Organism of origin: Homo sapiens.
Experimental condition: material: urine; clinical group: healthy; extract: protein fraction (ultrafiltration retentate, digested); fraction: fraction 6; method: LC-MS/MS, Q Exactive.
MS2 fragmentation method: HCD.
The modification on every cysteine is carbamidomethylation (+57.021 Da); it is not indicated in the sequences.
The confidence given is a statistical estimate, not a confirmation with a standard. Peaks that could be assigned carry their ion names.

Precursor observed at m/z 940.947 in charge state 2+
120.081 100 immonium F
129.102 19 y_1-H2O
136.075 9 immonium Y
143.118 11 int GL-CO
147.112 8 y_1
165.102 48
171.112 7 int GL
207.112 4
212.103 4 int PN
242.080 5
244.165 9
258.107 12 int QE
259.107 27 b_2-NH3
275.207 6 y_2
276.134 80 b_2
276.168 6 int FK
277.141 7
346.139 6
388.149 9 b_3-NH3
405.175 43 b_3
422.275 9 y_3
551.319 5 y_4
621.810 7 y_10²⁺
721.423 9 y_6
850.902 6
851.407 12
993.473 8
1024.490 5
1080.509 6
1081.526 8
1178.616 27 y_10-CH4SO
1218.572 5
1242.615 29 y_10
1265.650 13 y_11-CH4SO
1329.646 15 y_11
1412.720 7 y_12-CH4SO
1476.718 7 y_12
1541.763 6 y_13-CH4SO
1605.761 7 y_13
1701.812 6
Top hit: FQEFSPNYM[+15.9949]GLEFKK
Probability correct: 0.99
Alternative assignments: none in contention
Modified residues: oxidation on M9
Calculated monoisotopic mass: 1879.8815 Da
Bond coverage: 9 of 14
Protein match: Ephrin-B1 (EFNB1, P98172)
Residues: 114-128
Taxon: Homo sapiens
Order not fixed by the main ion series: F1-Q2, P6-M9, G10-L11